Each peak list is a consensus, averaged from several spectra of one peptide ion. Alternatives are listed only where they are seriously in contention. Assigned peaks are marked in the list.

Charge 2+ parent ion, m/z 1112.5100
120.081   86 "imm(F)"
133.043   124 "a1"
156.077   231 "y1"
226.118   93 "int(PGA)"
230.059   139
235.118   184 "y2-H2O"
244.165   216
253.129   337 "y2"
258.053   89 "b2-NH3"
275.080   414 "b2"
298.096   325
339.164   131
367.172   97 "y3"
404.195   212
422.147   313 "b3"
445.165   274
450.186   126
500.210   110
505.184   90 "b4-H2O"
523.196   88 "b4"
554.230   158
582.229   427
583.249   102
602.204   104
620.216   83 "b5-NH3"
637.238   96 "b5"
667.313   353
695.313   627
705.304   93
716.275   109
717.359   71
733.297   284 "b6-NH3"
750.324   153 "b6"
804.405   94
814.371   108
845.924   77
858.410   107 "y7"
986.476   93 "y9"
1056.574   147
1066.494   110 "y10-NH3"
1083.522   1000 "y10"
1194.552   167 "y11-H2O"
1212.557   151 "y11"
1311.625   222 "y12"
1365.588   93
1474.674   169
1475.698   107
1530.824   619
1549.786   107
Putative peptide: C[+57.0215]NFTNLYVEPGAYLSQNPH (confidence 99%)
Elemental formula: C99H142N26O31S
Theoretical neutral mass: 2223.0055 Da
Protein: Ribosomal RNA dihydrouridine synthase (rdsA, P37631)
Protein's organism: Escherichia coli
Residues whose order the peaks leave open: C1-N2, G11-A12, Y13-Q16

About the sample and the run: Species sampled: Escherichia coli. The experiment used HCD for fragmentation.